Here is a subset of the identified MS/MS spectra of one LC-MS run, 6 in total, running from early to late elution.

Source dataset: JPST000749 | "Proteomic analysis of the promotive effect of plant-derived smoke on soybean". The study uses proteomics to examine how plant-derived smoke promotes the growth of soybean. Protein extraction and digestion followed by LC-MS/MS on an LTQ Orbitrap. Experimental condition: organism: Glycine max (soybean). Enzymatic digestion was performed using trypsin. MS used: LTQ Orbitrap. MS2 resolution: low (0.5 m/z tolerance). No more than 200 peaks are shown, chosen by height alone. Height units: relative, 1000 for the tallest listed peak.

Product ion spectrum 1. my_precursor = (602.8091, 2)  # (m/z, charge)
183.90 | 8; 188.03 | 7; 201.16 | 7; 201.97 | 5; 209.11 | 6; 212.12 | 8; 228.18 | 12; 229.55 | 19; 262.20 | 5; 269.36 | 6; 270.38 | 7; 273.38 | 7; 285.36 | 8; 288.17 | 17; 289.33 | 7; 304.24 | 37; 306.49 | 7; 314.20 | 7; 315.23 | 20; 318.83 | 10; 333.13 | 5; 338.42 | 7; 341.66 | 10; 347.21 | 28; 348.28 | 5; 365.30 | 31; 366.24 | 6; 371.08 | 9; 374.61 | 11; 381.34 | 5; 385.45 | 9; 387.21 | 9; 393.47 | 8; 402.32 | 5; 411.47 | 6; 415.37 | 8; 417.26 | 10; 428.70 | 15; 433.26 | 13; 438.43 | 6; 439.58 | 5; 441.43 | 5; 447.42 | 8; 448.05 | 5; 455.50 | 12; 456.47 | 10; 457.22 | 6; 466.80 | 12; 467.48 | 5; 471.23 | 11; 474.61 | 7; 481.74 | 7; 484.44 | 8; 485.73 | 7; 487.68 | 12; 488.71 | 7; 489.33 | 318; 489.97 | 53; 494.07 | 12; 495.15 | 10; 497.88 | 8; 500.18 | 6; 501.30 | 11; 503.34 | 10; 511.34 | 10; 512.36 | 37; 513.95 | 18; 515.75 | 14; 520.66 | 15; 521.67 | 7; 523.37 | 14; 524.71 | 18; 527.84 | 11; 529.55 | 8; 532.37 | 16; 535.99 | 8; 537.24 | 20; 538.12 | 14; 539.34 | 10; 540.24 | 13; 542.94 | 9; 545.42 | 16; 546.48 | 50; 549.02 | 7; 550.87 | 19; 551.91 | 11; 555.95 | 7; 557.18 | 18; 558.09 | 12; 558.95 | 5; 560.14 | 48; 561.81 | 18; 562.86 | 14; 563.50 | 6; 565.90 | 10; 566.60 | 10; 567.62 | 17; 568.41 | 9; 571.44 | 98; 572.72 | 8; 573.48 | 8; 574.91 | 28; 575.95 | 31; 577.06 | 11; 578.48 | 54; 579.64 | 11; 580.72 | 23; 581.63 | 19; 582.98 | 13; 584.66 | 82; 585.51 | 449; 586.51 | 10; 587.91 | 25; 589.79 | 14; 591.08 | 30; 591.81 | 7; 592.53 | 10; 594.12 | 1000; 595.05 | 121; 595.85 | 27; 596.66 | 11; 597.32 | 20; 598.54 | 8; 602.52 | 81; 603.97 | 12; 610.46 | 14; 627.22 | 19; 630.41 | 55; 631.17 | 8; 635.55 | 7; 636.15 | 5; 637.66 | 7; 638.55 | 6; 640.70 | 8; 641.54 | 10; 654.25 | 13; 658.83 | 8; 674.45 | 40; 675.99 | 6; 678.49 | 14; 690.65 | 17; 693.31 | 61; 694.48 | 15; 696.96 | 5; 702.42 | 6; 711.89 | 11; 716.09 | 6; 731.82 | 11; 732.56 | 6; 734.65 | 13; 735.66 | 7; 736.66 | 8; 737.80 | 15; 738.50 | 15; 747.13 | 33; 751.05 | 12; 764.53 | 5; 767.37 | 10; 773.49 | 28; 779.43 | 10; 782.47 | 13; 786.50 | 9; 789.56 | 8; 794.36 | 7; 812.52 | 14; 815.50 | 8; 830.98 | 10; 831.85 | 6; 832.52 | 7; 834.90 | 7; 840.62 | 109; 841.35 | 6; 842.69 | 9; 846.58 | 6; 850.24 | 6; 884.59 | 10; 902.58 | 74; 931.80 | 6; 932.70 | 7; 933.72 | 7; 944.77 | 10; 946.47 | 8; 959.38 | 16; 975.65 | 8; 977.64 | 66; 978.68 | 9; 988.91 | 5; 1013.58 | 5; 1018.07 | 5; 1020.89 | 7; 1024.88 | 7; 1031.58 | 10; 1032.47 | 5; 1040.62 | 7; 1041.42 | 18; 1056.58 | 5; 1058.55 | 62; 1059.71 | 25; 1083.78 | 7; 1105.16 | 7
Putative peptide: LNHFDGQFVK, probability 99%
Mass error: -0.0 ppm
Explained intensity: 38%
Neutral mass: 1203.604 Da
Matched peaks:
ion	m/z
y5	578.48
y6	693.31
y7	840.62
y8	977.64
y8++	489.33
y9++	546.48
b3	365.30
b4	512.36
b9	1058.55
parent-H2O++	594.12
b3 13C	366.24
y5 13C	579.64
y6 13C	694.48
y8 13C	978.68
b9 13C	1059.71

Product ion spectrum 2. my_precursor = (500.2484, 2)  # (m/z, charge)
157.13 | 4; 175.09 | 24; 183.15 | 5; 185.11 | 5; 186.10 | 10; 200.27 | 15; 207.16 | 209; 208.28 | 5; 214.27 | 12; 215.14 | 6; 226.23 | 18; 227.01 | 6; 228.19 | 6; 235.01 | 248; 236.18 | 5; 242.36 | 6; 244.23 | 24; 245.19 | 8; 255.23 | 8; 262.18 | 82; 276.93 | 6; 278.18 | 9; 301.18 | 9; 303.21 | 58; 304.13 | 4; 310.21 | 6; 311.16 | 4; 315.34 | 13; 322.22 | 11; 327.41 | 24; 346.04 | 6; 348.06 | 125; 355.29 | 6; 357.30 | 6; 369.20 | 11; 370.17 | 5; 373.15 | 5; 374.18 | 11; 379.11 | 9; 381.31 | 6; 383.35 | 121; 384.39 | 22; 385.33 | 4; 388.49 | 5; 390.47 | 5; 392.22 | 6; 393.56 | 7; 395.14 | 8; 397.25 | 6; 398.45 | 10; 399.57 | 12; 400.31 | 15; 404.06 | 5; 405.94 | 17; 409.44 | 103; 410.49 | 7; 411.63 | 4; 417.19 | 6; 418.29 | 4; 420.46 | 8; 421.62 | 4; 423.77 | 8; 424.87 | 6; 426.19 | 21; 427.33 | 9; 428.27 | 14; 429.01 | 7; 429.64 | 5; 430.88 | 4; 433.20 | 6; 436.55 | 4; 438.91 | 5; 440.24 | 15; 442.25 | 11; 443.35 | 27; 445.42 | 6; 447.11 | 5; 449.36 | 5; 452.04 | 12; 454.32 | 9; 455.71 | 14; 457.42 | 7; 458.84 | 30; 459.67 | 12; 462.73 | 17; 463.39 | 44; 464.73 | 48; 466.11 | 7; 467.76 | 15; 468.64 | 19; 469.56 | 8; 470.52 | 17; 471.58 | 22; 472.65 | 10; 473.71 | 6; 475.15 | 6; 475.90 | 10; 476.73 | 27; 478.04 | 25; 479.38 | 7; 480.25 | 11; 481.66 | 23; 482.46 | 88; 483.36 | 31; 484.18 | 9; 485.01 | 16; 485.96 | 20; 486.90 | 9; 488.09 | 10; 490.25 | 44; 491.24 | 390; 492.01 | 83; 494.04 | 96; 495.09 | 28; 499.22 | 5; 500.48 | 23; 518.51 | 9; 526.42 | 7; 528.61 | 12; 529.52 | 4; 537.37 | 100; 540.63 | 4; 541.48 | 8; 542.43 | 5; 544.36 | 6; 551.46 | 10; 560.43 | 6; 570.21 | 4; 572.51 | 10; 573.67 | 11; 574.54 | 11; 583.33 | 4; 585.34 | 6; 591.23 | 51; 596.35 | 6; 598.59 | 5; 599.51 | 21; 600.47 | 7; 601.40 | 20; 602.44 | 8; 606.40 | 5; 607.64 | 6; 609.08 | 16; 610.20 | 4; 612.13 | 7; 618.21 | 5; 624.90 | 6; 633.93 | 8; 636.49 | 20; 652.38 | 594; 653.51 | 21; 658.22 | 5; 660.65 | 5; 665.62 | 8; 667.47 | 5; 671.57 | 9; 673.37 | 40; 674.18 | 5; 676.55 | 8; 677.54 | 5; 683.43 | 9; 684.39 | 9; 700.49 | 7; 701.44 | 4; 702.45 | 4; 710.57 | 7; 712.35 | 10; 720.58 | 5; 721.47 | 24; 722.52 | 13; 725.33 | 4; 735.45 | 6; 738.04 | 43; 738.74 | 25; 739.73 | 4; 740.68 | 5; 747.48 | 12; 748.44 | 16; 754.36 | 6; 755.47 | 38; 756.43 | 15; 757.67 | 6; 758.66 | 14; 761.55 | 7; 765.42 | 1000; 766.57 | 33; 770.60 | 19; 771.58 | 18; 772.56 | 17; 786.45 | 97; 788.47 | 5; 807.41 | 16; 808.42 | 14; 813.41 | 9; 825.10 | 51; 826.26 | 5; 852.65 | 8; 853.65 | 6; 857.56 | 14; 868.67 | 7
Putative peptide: AYIDQFSR, probability 99%
Mass error: +0.1 ppm
Explained intensity: 59%
Neutral mass: 998.482 Da
Matched peaks:
ion	m/z
y1	175.09
y2	262.18
y3	409.44
y4	537.37
y5	652.38
y6	765.42
y6++	383.35
y7++	464.73
b2	235.01
b3	348.06
b4	463.39
b5	591.23
y2-H2O	244.23
b6-NH3	721.47
a2	207.16
parent-H2O++	491.24
y3 13C	410.49
y5 13C	653.51
b6-NH3 13C	722.52
y6 13C	766.57

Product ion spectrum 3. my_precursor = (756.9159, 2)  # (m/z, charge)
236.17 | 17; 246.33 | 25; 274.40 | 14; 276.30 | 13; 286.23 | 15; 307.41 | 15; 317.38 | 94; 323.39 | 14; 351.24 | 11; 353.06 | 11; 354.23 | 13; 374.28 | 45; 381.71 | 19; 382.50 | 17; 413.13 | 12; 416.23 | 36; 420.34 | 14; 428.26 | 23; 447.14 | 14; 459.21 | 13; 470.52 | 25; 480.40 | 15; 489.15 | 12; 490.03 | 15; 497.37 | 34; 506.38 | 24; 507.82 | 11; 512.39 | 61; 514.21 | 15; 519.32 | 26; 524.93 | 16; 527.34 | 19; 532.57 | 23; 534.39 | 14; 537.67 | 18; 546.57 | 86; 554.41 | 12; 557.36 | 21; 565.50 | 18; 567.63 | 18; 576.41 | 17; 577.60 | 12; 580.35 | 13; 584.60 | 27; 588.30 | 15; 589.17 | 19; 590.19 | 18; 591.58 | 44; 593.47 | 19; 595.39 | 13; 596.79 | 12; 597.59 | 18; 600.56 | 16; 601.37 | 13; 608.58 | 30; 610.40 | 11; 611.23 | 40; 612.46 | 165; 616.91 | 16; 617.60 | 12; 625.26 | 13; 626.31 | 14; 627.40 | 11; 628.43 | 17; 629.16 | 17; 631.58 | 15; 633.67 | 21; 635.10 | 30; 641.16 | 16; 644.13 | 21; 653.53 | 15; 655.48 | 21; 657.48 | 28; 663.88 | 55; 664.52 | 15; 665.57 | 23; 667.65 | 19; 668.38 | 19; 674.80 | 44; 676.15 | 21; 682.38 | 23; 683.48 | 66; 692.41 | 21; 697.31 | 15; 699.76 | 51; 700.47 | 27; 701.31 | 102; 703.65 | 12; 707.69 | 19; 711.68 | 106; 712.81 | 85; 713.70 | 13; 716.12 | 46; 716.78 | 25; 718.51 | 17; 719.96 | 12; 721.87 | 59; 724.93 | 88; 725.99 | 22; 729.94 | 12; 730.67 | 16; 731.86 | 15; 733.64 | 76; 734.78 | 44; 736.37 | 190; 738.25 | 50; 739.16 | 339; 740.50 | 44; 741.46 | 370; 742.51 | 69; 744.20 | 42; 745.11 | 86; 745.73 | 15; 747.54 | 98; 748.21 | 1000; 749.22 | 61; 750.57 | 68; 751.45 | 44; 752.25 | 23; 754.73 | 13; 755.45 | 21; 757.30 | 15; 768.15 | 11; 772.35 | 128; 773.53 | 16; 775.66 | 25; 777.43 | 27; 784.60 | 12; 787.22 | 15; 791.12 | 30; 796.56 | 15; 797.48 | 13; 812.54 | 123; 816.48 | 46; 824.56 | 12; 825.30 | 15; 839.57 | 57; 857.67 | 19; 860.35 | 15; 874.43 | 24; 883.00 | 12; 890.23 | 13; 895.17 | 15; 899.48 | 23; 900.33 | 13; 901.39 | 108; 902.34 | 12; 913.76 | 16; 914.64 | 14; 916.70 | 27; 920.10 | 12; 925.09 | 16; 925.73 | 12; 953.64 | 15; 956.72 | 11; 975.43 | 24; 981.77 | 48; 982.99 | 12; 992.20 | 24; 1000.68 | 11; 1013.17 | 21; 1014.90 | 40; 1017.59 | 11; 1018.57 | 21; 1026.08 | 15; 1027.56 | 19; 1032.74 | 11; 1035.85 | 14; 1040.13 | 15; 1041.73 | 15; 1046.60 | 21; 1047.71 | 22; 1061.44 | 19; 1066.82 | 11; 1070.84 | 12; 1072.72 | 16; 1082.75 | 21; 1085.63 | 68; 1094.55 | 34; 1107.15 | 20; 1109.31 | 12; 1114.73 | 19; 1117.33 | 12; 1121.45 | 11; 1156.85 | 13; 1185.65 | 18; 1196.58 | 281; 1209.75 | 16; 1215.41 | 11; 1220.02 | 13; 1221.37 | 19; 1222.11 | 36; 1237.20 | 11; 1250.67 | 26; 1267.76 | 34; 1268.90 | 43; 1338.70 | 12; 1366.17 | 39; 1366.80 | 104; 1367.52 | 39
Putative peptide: DAVAAATTAEPVVAVK, probability 99%
Mass error: -1.5 ppm
Explained intensity: 37%
Neutral mass: 1511.817 Da
Matched peaks:
ion	m/z
y2	246.33
y3	317.38
y4	416.23
y6	612.46
y7	741.46
y8	812.54
y11	1085.63
y14++	663.88
b5	428.26
b8	701.31
b9	772.35
b10	901.39
b13	1196.58
b14	1267.76
b15	1366.80
y5-H2O	497.37
parent-H2O++	748.21
y7 13C	742.51
b9 13C	773.53
b10 13C	902.34

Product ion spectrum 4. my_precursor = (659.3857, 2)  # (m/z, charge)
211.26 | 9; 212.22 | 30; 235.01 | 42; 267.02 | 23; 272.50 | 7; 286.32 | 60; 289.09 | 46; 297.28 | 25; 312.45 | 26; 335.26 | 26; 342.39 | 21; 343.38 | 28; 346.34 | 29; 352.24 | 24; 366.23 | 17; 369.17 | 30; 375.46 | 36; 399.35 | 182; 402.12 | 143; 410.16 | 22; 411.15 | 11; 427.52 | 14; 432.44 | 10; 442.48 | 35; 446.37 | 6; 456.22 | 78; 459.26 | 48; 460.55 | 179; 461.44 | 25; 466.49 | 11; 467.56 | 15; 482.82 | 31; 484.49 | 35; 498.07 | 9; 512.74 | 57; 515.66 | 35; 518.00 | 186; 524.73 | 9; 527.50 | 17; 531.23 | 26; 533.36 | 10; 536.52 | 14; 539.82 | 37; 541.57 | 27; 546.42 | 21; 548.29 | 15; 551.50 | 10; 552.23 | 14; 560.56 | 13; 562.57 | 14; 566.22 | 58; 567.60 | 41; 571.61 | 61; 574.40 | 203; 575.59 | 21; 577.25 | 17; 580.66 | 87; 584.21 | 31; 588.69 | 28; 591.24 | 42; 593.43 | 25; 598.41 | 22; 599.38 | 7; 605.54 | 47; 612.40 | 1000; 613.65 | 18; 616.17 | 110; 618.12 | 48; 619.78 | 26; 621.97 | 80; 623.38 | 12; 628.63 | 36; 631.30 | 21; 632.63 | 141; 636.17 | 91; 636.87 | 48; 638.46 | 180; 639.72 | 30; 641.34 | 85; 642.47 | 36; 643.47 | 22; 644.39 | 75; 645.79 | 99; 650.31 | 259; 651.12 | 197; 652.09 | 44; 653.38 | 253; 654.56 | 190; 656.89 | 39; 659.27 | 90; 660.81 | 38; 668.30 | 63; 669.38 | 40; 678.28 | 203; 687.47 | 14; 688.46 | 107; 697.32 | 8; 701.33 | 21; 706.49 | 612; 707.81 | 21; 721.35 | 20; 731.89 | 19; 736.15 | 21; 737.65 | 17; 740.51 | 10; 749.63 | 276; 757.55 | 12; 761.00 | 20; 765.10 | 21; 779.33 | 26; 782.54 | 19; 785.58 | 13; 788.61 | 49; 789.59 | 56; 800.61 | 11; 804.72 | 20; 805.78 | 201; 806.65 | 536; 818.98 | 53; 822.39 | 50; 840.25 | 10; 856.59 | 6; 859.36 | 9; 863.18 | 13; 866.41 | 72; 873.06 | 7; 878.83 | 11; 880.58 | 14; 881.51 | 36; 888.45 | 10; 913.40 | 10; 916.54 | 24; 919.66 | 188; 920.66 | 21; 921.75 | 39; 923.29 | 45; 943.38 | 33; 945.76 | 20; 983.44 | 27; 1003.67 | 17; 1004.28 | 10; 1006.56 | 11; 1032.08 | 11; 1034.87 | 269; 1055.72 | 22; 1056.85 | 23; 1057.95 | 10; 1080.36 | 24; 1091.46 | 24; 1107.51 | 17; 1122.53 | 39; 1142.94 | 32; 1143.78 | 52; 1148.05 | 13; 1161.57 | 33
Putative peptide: GLLDLGHPLLNR, probability 99%
Mass error: +0.3 ppm
Explained intensity: 46%
Neutral mass: 1316.757 Da
Matched peaks:
ion	m/z
y3	402.12
y5	612.40
y6	749.63
y7	806.65
y8	919.66
y8++	460.55
y9	1034.87
y9++	518.00
y10++	574.40
b4	399.35
b7	706.49
b9	916.54
b11	1143.78
y11-H2O++	621.97
b7-H2O	688.46
a5	484.49
parent-H2O++	650.31
y8 13C	920.66

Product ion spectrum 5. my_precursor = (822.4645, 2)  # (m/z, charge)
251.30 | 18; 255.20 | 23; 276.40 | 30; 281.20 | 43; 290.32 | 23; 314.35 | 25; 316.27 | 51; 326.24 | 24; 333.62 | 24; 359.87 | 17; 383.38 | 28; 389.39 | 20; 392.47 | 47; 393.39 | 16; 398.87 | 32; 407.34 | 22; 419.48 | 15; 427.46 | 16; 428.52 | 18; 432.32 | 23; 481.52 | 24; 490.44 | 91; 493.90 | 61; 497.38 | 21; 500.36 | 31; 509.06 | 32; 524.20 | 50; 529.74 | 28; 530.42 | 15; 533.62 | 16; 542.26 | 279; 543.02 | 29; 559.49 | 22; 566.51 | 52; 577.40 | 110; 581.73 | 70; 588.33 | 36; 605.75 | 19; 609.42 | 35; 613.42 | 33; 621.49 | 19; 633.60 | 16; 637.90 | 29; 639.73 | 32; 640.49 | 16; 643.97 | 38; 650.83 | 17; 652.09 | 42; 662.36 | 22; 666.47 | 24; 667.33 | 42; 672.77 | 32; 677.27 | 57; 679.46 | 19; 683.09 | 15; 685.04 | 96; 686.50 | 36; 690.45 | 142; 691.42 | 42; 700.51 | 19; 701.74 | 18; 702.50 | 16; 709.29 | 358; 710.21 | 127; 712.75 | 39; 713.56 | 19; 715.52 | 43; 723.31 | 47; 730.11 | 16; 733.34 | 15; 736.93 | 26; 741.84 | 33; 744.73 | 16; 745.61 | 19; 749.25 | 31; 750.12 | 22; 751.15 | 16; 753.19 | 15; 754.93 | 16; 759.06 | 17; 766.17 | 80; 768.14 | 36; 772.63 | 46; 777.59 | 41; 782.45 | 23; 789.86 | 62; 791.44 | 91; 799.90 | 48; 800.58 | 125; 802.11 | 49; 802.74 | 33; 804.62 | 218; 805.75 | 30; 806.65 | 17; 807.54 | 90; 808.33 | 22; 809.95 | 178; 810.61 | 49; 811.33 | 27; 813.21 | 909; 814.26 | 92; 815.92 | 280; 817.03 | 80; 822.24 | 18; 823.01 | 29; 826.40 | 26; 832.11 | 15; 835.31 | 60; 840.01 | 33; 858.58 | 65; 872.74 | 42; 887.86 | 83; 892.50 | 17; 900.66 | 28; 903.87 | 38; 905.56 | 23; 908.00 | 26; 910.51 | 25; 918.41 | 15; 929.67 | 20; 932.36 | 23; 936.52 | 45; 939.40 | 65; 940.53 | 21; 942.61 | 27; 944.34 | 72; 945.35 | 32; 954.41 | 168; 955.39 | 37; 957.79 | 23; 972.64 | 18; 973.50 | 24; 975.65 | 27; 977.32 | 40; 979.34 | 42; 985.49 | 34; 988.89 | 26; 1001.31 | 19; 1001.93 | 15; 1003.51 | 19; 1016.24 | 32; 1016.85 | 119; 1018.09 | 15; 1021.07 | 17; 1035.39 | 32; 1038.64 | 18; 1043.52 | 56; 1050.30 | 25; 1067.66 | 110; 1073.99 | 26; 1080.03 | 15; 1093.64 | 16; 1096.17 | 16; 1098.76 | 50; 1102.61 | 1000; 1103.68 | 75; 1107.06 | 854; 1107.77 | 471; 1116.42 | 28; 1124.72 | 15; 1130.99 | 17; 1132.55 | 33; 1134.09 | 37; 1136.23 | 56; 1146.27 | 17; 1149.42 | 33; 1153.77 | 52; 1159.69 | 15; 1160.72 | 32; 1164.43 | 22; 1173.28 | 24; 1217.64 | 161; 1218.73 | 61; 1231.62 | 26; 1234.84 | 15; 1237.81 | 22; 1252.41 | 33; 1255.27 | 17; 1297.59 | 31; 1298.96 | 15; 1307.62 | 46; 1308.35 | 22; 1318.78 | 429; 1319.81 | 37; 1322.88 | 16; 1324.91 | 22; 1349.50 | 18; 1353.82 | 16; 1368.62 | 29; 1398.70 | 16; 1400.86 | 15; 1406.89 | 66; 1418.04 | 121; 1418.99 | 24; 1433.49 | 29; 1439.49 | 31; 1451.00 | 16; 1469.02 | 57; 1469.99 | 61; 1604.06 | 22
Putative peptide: IIVTDPDTVLSTLTR, probability 99%
Mass error: +0.2 ppm
Explained intensity: 33%
Neutral mass: 1642.914 Da
Matched peaks:
ion	m/z
y4	490.44
y5	577.40
y6	690.45
y10	1102.61
y11	1217.64
y12	1318.78
y13++	709.29
y14++	766.17
b3	326.24
b5	542.26
b10	1067.66
b9-H2O	936.52
parent-H2O++	813.21
y6 13C	691.42
y10 13C	1103.68
y11 13C	1218.73
y12 13C	1319.81

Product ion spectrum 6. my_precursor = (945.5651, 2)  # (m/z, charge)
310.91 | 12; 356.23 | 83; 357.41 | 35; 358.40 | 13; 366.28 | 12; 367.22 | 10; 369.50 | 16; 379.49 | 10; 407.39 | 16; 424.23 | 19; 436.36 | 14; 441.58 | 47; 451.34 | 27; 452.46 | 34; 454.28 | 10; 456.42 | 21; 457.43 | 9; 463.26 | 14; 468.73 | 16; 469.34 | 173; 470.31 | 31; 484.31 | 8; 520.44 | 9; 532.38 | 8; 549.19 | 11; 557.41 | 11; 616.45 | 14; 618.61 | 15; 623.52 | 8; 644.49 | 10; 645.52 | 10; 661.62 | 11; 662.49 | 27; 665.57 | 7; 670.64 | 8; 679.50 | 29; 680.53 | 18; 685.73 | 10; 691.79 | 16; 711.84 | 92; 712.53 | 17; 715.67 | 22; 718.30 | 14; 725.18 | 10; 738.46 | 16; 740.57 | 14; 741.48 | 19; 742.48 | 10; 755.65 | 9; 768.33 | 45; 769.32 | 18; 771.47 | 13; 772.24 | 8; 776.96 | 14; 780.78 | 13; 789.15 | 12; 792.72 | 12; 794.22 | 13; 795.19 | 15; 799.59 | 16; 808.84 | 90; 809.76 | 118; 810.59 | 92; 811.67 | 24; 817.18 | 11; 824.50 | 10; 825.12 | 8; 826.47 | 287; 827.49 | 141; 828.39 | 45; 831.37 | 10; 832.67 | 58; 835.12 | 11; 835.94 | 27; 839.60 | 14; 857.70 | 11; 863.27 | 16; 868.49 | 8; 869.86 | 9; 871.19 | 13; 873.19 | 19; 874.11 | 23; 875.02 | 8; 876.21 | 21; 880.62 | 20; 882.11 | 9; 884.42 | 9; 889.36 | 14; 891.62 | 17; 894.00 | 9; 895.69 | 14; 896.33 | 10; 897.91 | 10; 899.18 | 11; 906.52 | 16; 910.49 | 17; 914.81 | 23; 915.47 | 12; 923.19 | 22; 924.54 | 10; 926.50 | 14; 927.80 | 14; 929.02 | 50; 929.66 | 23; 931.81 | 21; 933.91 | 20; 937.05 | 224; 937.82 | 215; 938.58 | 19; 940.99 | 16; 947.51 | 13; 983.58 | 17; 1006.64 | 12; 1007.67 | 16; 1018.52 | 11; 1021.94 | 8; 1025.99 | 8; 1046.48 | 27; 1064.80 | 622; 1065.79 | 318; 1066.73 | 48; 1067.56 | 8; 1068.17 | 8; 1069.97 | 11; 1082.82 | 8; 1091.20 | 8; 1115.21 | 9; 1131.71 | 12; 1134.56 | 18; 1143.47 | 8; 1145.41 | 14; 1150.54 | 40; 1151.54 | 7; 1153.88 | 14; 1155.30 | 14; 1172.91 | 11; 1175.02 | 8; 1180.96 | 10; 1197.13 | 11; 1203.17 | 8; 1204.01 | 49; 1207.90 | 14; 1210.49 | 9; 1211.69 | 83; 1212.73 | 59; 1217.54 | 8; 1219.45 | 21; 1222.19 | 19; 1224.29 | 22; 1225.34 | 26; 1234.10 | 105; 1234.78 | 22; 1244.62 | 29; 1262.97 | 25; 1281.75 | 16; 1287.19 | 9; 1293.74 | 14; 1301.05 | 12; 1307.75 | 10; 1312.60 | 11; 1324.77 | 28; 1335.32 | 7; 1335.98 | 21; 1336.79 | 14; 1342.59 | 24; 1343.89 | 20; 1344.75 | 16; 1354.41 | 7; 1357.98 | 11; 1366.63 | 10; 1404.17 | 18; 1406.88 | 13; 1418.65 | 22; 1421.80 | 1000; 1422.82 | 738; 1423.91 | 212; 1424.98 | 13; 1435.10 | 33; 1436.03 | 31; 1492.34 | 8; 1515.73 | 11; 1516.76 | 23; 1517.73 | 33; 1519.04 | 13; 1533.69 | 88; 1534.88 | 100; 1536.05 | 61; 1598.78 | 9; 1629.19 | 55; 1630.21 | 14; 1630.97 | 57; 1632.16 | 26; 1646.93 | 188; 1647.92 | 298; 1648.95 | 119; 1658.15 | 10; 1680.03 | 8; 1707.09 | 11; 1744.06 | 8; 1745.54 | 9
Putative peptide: LNQLPLFPQVANVVLPK, probability 99%
Mass error: +0.9 ppm
Explained intensity: 51%
Neutral mass: 1889.116 Da
Matched peaks:
ion	m/z
y4	456.42
y10	1064.80
y11	1211.69
y12	1324.77
y13	1421.80
y13++	711.84
y14	1534.88
b3	356.23
b4	469.34
b6	679.50
b7	826.47
b10	1150.54
b14	1533.69
b15	1646.93
b4-H2O	451.34
b6-NH3	662.49
b14-NH3	1516.76
b4 13C	470.31
b7 13C	827.49
y10 13C	1065.79
b10 13C	1151.54
y11 13C	1212.73
y13 13C	1422.82
y14 13C	1536.05